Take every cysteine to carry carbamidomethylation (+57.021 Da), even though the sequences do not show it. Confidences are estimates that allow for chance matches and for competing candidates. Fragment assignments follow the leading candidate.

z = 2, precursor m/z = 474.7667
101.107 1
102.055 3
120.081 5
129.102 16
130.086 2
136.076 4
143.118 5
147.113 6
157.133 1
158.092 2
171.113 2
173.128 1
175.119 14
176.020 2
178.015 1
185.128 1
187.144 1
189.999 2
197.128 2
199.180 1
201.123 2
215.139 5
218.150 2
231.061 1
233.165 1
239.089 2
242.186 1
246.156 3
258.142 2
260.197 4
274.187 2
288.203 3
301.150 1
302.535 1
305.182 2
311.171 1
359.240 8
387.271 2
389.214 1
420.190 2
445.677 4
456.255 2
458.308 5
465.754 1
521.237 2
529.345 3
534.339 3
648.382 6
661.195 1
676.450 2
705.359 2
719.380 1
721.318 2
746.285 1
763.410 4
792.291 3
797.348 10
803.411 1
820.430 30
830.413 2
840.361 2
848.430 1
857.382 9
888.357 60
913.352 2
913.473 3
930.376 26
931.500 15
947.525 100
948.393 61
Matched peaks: y1 +R (175.119) | y2 +V (274.187) | y3 +L (387.271) | y4 +F (534.339) | y5 +N (648.382) | y6 +D (763.410) | y7 +G (820.430) | b3 +KGD (301.150) | y1-NH3 (158.092) | y7-NH3 (803.411) | a1 (101.107) | imm(F) (120.081)
Peptide: KGDNFLVR
Probability: 90%
Chemical formula: C42H69N13O12; Theoretical neutral mass: 947.5189 Da; Intensity explained: 15%; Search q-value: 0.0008; Precursor neutral mass: 947.519 Da

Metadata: Source organism: Nicotiana benthamiana. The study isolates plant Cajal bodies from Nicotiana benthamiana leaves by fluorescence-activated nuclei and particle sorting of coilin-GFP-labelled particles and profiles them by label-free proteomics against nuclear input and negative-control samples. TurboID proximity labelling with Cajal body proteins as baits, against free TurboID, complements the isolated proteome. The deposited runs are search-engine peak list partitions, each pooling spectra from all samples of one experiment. The digesting enzyme was trypsin. Processing: isotope clusters collapsed and converted to charge 1; other peaks left as measured.